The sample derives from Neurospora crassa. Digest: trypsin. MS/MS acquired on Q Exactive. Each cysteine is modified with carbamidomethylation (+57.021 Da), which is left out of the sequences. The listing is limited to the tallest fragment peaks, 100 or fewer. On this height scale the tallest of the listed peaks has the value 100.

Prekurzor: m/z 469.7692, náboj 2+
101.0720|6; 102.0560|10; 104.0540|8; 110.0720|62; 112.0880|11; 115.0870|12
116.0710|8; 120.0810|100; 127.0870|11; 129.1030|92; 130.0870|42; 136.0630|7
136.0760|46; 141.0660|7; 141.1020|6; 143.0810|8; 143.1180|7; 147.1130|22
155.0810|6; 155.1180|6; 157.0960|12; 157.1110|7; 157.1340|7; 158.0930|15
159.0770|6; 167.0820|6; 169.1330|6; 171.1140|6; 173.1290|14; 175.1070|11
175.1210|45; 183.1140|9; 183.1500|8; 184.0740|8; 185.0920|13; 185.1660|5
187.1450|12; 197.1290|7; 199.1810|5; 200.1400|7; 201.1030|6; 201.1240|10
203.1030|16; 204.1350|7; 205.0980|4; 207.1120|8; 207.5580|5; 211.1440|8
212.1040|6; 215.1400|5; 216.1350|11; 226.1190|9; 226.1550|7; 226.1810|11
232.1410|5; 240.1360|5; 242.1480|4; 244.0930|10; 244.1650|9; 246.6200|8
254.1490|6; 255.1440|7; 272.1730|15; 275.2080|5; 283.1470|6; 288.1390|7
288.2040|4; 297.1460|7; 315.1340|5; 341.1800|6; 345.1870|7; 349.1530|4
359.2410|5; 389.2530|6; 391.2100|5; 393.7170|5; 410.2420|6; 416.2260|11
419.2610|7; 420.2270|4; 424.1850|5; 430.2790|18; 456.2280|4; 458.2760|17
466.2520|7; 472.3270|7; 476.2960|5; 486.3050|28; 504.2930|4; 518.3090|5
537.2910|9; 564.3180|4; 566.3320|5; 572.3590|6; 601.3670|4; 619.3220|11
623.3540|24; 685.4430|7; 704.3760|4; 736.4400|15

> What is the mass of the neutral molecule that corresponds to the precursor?
The m/z less the proton mass (1.00728), all multiplied by 2, is 937.524 Da.

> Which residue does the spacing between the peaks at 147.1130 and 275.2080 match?
Peak-to-peak difference 128.0950; matches lysine (K), residue mass 128.0950.

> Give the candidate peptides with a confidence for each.
TTIGFGSKK
P(correct): 99%

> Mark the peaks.
147.1130 [y(1)], 275.2080 [y(2)], 419.2610 [y(4)], 566.3320 [y(5)], 623.3540 [y(6)], 736.4400 [y(7)], 203.1030 [b(2)], 129.1030 [y(1)-18], 130.0870 [y(1)-17], 410.2420 [y(8)-18(2+)], 185.0920 [b(2)-18], 175.1070 [a(2)], 349.1530 [int GFGS], 420.2270 [int FGSK], 120.0810 [imm(F)]

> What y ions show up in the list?
y1, y2, y4, y5, y6 and y7.